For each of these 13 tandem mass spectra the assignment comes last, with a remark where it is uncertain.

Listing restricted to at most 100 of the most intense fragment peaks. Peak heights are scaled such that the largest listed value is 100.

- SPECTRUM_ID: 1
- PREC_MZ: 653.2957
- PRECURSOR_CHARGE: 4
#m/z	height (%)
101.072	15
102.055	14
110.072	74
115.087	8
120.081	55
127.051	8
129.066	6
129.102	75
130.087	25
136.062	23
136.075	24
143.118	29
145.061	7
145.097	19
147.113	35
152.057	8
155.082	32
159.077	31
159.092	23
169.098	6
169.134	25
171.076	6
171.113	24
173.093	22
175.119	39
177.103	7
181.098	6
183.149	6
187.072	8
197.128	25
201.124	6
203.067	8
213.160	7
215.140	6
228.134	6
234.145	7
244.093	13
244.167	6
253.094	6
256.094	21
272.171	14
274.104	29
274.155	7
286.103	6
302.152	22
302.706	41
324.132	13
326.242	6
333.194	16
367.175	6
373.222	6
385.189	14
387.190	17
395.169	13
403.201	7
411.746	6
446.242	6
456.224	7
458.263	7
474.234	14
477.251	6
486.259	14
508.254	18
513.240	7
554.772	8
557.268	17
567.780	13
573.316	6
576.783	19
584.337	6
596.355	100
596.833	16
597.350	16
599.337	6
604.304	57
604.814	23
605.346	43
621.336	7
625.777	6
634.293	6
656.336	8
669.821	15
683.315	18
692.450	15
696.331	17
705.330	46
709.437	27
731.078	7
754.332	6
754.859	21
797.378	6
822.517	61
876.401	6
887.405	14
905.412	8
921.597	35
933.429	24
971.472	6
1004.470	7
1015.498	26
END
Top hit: VPGFTATSDGAVAADHPDRTS[+79.9663]GSWK 0.55; else VPGFTATSDGAVAADHPDRT[+79.9663]SGSWK 0.35; else VPGFTATSDGAVAADHPDRTSGS[+79.9663]WK 0.10
Neutral mass: 2609.154 Da
What each peak is (best match):
y(1) +K 147.113
y(2) +W 333.194
y(4) +GS 477.251
y(10) 2+ 625.777
y(13) 2+ +AAD 754.332
b(2) +VP 197.128
b(9) 876.401
b(10) +G 933.429
b(11) +A 1004.470
y(1)-H2O 129.102
y(1)-NH3 130.087
y(3)-NH3 403.201
y(9)-H3PO4 1015.498
y(9)-H3PO4 2+ 508.254
y(10)-H3PO4 2+ 576.783
y(11)-H3PO4 2+ 634.293
y(12)-H3PO4 2+ 669.821
y(13)-H3PO4 2+ 705.330
y(14)-H3PO4 2+ 754.859
b(7)-H2O 656.336
a(2) 169.134
internal GAV 228.134
internal DGA 244.093
internal PGF 302.152
internal ADH 324.132
internal AADH 395.169
internal PGFTA 474.234
imm H 110.072
imm F 120.081
imm W 159.092

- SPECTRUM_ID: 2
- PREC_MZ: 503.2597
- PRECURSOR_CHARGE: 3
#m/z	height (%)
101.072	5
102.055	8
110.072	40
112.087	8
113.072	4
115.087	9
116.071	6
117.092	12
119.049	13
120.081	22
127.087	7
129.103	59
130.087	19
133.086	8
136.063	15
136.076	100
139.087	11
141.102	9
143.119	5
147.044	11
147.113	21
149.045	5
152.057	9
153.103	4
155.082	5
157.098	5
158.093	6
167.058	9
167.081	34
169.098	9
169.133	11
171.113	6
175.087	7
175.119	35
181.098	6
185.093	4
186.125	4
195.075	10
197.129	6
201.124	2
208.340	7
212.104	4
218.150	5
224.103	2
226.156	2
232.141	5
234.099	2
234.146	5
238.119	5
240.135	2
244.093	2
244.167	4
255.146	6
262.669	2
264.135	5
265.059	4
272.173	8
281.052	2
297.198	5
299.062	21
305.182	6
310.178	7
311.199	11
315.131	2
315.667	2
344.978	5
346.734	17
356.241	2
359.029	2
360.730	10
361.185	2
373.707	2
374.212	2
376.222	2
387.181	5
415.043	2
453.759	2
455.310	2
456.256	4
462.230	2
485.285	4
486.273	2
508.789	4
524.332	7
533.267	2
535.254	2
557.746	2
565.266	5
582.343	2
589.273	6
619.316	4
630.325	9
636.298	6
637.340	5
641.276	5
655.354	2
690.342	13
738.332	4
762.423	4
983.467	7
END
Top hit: RAKVS[+79.9663]PVADQASAK 0.90
Calculated mass: 1506.7556 Da | Explained intensity: 21% | Neutral mass: 1506.757 Da
What each peak is:
y(1) +K 147.113
y(2) +A 218.150
y(3) +S 305.182
y(4) +A 376.222
y(7) +ADQ 690.342
b(3) +RAK 356.241
b(4) +V 455.310
y(1)-H2O 129.103
y(1)-NH3 130.087
y(2)-NH3 201.124
y(5)-H2O 486.273
b(5)-H3PO4 524.332
b(5)-H3PO4 2+ 262.669
b(6)-H3PO4 2+ 311.199
b(7)-H3PO4 2+ 360.730
b(9)-H3PO4 2+ 453.759
imm Q 101.072
imm R-NH3 112.087

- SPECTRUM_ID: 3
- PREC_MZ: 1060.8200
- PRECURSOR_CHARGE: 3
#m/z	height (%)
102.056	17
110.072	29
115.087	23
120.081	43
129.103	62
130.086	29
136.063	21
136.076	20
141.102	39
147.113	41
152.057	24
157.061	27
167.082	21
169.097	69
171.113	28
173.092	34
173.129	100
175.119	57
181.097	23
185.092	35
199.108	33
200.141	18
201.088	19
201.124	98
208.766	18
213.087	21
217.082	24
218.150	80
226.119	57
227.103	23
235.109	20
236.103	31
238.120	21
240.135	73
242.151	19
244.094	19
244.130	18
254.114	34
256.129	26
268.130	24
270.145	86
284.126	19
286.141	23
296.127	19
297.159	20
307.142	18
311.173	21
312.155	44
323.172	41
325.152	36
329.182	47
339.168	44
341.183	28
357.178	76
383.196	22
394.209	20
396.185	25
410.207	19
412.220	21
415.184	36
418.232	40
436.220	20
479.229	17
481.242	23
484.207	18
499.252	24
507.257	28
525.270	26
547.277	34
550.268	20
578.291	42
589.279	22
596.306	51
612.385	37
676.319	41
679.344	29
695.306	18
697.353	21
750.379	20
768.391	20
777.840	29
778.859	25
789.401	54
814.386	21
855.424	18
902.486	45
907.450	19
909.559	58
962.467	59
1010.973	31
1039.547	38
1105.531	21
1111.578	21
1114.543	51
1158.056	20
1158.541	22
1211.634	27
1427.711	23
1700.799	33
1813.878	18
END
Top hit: SLSS[+79.9663]PAATASPTSELGTDSETAHLLEEAEAK 0.50; else SLS[+79.9663]SPAATASPTSELGTDSETAHLLEEAEAK 0.40
Neutral mass: 3179.438 Da
What each peak is (best match):
y(1) +K 147.113
y(2) +A 218.150
y(4) +AE 418.232
y(5) +E 547.277
y(6) +E 676.319
y(7) +L 789.401
y(8) +L 902.486
y(9) +H 1039.547
y(11) +TA 1211.634
y(13) +SE 1427.711
y(16) +GTD 1700.799
y(17) +L 1813.878
y(17) 2+ 907.450
y(21) 2+ 1114.543
y(22) 2+ +S 1158.056
b(2) +SL 201.124
y(1)-H2O 129.103
y(1)-NH3 130.086
y(2)-H2O 200.141
y(3)-H2O 329.182
y(21)-H2O 2+ 1105.531
b(3)-H2O 270.145
b(4)-H3PO4 357.178
b(6)-H3PO4 525.270
b(7)-H3PO4 596.306
b(8)-H3PO4 697.353
b(9)-H3PO4 768.391
b(10)-H3PO4 855.424
a(2) 173.129
internal AAT-H2O 226.119
internal ASP-H2O 238.120
internal PAA 240.135
internal AAT 244.130
internal ASP 256.129
internal SPT-H2O 268.130
internal SPT 286.141
internal PAAT 341.183
internal PAATA 412.220
internal PTSE 415.184
internal PAATAS 499.252
imm E 102.056
imm H 110.072

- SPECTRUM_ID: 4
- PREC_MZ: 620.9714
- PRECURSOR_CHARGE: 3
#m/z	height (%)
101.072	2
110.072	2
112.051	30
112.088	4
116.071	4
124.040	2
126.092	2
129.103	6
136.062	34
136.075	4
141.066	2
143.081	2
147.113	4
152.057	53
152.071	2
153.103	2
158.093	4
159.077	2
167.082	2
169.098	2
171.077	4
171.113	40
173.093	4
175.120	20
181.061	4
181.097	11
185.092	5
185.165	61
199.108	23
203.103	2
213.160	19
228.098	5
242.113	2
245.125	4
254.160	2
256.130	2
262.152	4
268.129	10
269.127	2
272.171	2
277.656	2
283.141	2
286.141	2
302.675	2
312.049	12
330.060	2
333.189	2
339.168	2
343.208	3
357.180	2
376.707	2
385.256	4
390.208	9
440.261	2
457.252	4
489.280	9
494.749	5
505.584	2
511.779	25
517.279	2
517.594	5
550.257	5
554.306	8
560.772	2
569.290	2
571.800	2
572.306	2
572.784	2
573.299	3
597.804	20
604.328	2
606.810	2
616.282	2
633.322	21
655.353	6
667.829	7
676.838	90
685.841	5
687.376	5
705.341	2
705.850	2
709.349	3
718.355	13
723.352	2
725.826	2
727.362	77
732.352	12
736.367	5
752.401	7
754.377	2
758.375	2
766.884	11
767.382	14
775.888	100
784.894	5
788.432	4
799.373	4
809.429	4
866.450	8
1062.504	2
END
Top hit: IVPTSAGDRGGPPS[+79.9663]VGASR 0.99
Calculated mass: 1859.8891 Da | Explained intensity: 63% | Neutral mass: 1859.892 Da
What each peak is:
y(1) +R 175.120
y(2) +S 262.152
y(3) +A 333.189
y(4) +G 390.208
y(5) +V 489.280
y(11) 2+ 560.772
y(15) 2+ 725.826
y(17) 3+ +PT 550.257
b(2) +IV 213.160
y(1)-NH3 158.093
y(2)-NH3 245.125
y(7)-H3PO4 655.353
y(8)-H3PO4 752.401
y(8)-H3PO4 2+ 376.707
y(9)-H3PO4 809.429
y(10)-H3PO4 866.450
y(11)-H3PO4 2+ 511.779
y(12)-H3PO4 2+ 569.290
y(13)-H3PO4 2+ 597.804
y(14)-H3PO4 2+ 633.322
y(15)-H3PO4 2+ 676.838
y(16)-H3PO4 2+ 727.362
y(17)-H3PO4 2+ 775.888
a(2) 185.165
internal SA-H2O 141.066
internal SA 159.077
internal PT-CO 171.113
internal PT-H2O 181.097
internal PT 199.108
internal PTS-H2O 268.129
internal PTS 286.141
internal PTSA 357.180
imm R-NH3 112.088

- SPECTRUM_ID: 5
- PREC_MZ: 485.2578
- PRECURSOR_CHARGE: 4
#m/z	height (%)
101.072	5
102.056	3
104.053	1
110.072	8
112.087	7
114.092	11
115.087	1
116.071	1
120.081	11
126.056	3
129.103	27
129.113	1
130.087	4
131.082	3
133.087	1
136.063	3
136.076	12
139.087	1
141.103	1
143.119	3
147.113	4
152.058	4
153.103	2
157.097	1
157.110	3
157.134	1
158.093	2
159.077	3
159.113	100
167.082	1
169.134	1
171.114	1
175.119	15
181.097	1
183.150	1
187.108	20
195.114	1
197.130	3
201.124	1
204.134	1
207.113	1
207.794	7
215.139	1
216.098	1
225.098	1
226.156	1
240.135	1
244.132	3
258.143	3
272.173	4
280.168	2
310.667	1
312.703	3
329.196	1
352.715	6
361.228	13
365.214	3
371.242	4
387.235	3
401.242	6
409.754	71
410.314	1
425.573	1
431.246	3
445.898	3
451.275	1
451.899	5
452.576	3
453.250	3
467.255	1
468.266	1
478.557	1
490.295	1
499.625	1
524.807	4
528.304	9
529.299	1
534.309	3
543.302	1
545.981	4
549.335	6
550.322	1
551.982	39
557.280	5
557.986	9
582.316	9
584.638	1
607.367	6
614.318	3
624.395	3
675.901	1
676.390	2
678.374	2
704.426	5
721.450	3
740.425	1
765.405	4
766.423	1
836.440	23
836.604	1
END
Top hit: SVASQNRPVT[+79.9663]PPPRVPR 0.98
Calculated mass: 1936.9996 Da | Explained intensity: 52% | Neutral mass: 1937.002 Da
What each peak is:
y(1) +R 175.119
y(2) +P 272.173
y(3) +V 371.242
y(5) +PR 624.395
y(5) 2+ 312.703
y(6) +P 721.450
y(6) 2+ 361.228
y(7) 2+ +P 409.754
y(15) 3+ 584.638
b(2) +SV 187.108
b(3) +A 258.143
y(1)-H2O 157.110
y(1)-NH3 158.093
y(5)-NH3 607.367
y(6)-NH3 704.426
y(6)-NH3 2+ 352.715
y(7)-NH3 2+ 401.242
y(8)-H3PO4 2+ 451.275
y(10)-H3PO4 2+ 549.335
b(3)-H2O 240.135
a(2) 159.113
internal AS-CO 131.082
internal VA-CO 143.119
internal AS 159.077
internal PV-CO 169.134
internal VA 171.114
internal PP 195.114
internal PV 197.130
internal SQ 216.098
imm Q 101.072
imm R-NH3 112.087
imm R 129.113

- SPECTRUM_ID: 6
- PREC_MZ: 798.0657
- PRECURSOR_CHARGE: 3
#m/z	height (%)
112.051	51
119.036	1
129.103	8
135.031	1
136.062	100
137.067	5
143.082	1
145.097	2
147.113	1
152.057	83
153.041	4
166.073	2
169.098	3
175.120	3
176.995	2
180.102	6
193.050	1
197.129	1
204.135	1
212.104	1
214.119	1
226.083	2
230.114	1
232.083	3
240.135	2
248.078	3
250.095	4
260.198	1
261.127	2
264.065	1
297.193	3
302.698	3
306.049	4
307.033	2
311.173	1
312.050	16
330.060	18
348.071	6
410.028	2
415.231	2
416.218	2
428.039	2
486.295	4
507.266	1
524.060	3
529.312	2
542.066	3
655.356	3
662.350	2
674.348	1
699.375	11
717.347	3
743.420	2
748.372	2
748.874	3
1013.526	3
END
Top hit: TAPAKPS[+79.9663]PAPAPAAAPAKPQEESK 0.45; else T[+79.9663]APAKPSPAPAPAAAPAKPQEESK 0.15
Neutral mass: 2391.175 Da
What each peak is (best match):
y(1) +K 147.113
y(6) 717.347
y(9) +PAK 1013.526
y(9) 2+ 507.266
y(13) 2+ 662.350
y(1)-H2O 129.103
a(2) 145.097

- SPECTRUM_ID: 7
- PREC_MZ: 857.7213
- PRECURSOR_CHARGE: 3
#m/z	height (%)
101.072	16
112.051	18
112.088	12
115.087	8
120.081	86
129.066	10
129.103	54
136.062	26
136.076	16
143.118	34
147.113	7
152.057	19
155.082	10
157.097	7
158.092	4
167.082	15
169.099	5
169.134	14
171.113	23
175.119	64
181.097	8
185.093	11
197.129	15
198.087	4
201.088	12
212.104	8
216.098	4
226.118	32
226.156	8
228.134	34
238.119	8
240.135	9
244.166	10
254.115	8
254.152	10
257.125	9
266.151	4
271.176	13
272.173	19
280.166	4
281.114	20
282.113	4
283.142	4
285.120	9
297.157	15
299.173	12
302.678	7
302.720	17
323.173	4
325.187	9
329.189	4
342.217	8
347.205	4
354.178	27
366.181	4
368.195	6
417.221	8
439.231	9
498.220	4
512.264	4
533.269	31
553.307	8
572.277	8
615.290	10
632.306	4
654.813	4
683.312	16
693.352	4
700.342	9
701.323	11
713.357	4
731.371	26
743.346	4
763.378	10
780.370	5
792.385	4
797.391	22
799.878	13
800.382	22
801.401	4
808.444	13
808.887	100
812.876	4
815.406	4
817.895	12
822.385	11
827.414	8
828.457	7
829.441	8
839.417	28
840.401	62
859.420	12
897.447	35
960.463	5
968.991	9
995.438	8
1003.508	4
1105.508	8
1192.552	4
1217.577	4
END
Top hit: GLGAAS[+79.9663]PSVQSLQGDKPS[+79.9663]PTPSSSR 0.85
Calculated mass: 2570.1415 Da | Explained intensity: 28% | Neutral mass: 2570.142 Da
What each peak is:
y(1) +R 175.119
y(5) 533.269
y(7) +PT 731.371
y(7) 2+ 366.181
y(9) +PS[+79.9663] 995.438
y(9) 2+ 498.220
b(2) +GL 171.113
b(3) +G 228.134
b(4) +A 299.173
y(1)-NH3 158.092
y(7)-H2O 713.357
y(8)-H3PO4 800.382
y(9)-H3PO4 897.447
y(10)-H2O 1105.508
y(15)-H3PO4 2+ 763.378
y(16)-H3PO4 2+ 827.414
y(18)-H2O 2+ 960.463
y(19)-H3PO4 2+ 968.991
b(6)-H3PO4 439.231
b(16)-NH3 2+ 780.370
a(2) 143.118
a(4) 271.176
imm Q 101.072
imm R-NH3 112.088

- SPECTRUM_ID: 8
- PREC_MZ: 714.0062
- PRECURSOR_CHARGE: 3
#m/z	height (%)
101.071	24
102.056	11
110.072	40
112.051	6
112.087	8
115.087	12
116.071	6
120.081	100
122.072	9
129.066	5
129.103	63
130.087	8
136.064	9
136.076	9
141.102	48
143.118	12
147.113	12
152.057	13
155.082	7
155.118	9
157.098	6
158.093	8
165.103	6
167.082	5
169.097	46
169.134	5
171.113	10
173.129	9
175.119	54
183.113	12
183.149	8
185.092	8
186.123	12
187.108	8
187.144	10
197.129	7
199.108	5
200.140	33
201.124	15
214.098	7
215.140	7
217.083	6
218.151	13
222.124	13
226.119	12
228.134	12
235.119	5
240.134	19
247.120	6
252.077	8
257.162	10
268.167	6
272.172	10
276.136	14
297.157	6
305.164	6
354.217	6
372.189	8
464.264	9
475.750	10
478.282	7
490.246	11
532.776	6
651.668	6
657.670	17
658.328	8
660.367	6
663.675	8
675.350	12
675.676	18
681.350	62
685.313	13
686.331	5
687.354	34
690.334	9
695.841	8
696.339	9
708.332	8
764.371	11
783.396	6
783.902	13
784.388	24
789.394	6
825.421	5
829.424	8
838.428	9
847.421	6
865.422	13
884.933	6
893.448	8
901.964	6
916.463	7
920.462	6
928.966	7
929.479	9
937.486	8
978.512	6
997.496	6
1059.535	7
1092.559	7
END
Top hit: APAQGSGRRS[+79.9663]NLTGNEAAFR 0.80; else APAQGS[+79.9663]GRRSNLTGNEAAFR 0.20
Neutral mass: 2138.997 Da
What each peak is (best match):
y(1) +R 175.119
y(4) +AAF 464.264
y(5) 2+ +E 297.157
y(7) +GN 764.371
y(8) +T 865.422
y(9) +L 978.512
y(10) +N 1092.559
y(12) 2+ +RS[+79.9663] 708.332
b(2) +AP 169.097
b(3) +A 240.134
y(1)-NH3 158.093
y(2)-NH3 305.164
y(6)-NH3 690.334
y(8)-H2O 847.421
y(17)-H3PO4 2+ 901.964
y(18)-H3PO4 2+ 937.486
b(3)-H2O 222.124
b(10)-H3PO4 2+ 475.750
b(11)-H3PO4 2+ 532.776
b(17)-H3PO4 2+ 825.421
a(2) 141.102
prec-H3PO4 3+ 681.350
imm Q 101.071
imm E 102.056
imm R-NH3 112.087
imm F 120.081

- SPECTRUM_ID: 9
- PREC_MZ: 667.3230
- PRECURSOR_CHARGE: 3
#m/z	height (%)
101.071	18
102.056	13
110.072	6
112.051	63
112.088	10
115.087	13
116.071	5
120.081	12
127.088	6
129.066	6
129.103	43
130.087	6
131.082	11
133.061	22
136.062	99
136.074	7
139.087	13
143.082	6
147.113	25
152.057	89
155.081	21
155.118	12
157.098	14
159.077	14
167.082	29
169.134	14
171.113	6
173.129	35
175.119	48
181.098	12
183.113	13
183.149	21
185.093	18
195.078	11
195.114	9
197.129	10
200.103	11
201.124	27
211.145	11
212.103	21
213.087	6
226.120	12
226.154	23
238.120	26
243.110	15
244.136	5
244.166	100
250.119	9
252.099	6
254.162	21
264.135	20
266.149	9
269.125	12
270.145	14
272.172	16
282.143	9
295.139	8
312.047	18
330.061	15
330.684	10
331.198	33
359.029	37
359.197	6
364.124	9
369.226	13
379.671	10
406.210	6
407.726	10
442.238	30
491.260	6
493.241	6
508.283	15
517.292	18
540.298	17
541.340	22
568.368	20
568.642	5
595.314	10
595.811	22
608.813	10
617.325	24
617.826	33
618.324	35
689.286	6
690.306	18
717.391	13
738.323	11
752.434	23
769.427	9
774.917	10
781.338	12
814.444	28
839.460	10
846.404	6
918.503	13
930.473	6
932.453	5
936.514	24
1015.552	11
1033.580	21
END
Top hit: LSSANGAAQS[+79.9663]PPSPNPISPK 0.98
Calculated mass: 1998.9412 Da | Explained intensity: 30% | Neutral mass: 1998.947 Da
What each peak is:
y(1) +K 147.113
y(2) +P 244.166
y(3) +S 331.198
y(5) +PI 541.340
y(7) +PN 752.434
y(8) +S 839.460
y(9) +P 936.514
y(10) +P 1033.580
y(10) 2+ 517.292
b(2) +LS 201.124
b(4) +SA 359.197
y(1)-H2O 129.103
y(1)-NH3 130.087
y(2)-H2O 226.154
y(3)-H2O 2+ 157.098
y(9)-H2O 918.503
y(10)-H2O 1015.552
y(10)-H2O 2+ 508.283
b(2)-H2O 183.113
b(3)-H2O 270.145
a(2) 173.129
internal GAA 200.103
internal ANG 243.110
internal PPSPN 493.241
imm Q 101.071

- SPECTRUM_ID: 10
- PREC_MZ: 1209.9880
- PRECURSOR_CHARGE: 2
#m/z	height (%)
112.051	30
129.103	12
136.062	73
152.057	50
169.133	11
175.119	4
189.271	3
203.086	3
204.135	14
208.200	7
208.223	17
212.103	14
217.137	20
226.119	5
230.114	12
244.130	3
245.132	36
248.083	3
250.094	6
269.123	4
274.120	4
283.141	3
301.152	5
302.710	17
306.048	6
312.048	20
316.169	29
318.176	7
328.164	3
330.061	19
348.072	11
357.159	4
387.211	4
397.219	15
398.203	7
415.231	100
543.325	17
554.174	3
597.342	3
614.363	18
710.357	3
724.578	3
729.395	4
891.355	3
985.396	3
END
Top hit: LMAATQEES[+79.9663]DEEM[+15.9949]EDAKPNGK 0.75; else LMAAT[+79.9663]QEESDEEM[+15.9949]EDAKPNGK 0.15
Neutral mass: 2417.961 Da
What each peak is (best match):
y(2) +GK 204.135
y(3) +N 318.176
y(4) +P 415.231
y(5) +K 543.325
y(6) +A 614.363
y(7) +D 729.395
b(2) +LM 245.132
b(3) +A 316.169
b(4) +A 387.211
y(1)-H2O 129.103
y(3)-NH3 301.152
y(4)-H2O 397.219
y(4)-NH3 398.203
y(6)-NH3 597.342
a(2) 217.137
internal MA 203.086
internal PN 212.103
internal AAT-H2O 226.119
internal TQ 230.114
internal AAT 244.130
internal PNG 269.123
internal MAA 274.120

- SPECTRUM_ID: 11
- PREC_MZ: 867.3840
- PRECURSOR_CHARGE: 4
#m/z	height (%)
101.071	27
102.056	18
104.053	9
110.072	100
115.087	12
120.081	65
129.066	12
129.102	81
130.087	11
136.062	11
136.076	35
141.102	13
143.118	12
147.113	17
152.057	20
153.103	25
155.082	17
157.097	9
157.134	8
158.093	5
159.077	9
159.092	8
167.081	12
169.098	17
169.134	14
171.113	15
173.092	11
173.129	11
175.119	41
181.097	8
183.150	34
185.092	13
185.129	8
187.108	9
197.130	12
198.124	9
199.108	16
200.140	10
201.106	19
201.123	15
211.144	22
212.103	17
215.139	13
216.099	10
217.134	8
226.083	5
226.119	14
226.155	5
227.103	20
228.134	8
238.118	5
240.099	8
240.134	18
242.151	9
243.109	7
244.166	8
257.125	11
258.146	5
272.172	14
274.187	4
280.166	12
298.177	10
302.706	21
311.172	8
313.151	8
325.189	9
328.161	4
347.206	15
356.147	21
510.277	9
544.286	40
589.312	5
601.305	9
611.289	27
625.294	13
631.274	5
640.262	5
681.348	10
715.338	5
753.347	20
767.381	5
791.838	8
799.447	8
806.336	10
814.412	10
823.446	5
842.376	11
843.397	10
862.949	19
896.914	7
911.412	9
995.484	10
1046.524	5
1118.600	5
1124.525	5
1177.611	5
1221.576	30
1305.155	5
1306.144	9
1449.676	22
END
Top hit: LPSEGGS[+79.9663]GHDAHQLEEGHVPMPEEIQYDTAR 0.70; else LPS[+79.9663]EGGSGHDAHQLEEGHVPMPEEIQYDTAR 0.15
Neutral mass: 3465.507 Da
What each peak is (best match):
y(1) +R 175.119
y(3) +TA 347.206
y(5) +YD 625.294
y(5) 2+ 313.151
y(6) +Q 753.347
y(8) +EI 995.484
y(9) +E 1124.525
y(10) +P 1221.576
y(10) 2+ 611.289
y(12) +PM 1449.676
y(14) 2+ +HV 843.397
b(2) +LP 211.144
b(3) +S 298.177
b(18) 3+ 640.262
y(1)-NH3 158.093
b(3)-H2O 280.166
b(17)-H3PO4 2+ 842.376
a(2) 183.150
internal PEE 356.147
imm Q 101.071
imm E 102.056
imm M 104.053
imm H 110.072
imm Y 136.076

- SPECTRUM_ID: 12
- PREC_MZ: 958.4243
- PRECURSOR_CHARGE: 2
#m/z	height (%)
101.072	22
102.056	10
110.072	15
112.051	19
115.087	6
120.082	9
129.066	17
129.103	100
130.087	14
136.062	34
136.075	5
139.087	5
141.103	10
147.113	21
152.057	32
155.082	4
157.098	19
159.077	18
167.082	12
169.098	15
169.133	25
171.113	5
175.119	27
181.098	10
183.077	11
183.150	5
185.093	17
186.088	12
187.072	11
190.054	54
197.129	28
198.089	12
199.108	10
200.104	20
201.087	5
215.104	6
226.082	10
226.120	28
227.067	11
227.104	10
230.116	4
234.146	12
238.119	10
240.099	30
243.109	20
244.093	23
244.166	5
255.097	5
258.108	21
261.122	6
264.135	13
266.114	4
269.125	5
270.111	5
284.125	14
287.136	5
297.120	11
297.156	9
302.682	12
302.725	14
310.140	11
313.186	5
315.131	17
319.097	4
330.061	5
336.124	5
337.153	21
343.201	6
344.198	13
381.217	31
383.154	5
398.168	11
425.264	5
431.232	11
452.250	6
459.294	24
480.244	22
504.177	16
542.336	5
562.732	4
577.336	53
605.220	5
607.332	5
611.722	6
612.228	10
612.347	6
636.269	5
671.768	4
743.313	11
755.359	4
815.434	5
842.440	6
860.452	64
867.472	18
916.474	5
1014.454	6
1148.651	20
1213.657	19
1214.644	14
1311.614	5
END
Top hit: [+42.0106]-M[+15.9949]EQGTPSITGSET[+79.9663]PSKK 0.80; else [+42.0106]-M[+15.9949]EQGTPSITGS[+79.9663]ETPSKK 0.05
Neutral mass: 1914.834 Da
What each peak is (best match):
y(1) +K 147.113
y(4) +PSK 459.294
y(9) 1014.454
y(12) +PSI 1311.614
b(1) +[+42.0106]-M[+15.9949] 190.054
b(2) +E 319.097
b(4) +QG 504.177
b(5) +T 605.220
y(1)-H2O 129.103
y(1)-NH3 130.087
y(5)-H3PO4 542.336
y(8)-H3PO4 815.434
y(9)-H3PO4 916.474
y(12)-H3PO4 2+ 607.332
b(2)-CH4SO 255.097
b(3)-CH4SO 383.154
imm Q 101.072
imm E 102.056

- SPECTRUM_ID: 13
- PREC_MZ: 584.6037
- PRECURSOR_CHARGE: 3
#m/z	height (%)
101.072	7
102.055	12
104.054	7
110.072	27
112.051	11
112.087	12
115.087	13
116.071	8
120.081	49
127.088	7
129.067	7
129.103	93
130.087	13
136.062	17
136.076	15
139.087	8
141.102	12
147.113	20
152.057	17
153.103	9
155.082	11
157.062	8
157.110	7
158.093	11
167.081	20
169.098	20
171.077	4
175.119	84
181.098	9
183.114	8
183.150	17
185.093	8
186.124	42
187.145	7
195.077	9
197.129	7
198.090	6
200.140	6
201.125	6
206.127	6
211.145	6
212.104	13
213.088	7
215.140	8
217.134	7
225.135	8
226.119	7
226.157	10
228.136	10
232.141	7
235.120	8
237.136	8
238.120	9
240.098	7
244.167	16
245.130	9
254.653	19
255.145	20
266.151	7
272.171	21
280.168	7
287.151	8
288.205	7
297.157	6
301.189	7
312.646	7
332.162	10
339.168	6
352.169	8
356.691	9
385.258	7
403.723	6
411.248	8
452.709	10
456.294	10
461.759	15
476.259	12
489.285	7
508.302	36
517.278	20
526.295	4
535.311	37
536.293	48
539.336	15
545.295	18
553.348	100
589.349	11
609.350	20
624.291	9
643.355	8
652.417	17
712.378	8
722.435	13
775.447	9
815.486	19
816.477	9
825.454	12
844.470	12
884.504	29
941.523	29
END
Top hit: SS[+79.9663]AGRNS[+79.9663]PLLTPHVR 0.55; else S[+79.9663]SAGRNS[+79.9663]PLLTPHVR 0.35
Neutral mass: 1750.789 Da
What each peak is (best match):
y(1) +R 175.119
y(3) +HV 411.248
y(3) 2+ 206.127
y(4) +P 508.302
y(4) 2+ 254.653
y(5) +T 609.350
y(6) +L 722.435
y(1)-H2O 157.110
y(1)-NH3 158.093
b(2)-H3PO4 157.062
imm H 110.072
imm R-NH3 112.087

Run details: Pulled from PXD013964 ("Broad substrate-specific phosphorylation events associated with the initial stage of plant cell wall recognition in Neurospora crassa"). Organism(s): Neurospora crassa. The proteins were cleaved with trypsin. Instrument used: Q Exactive.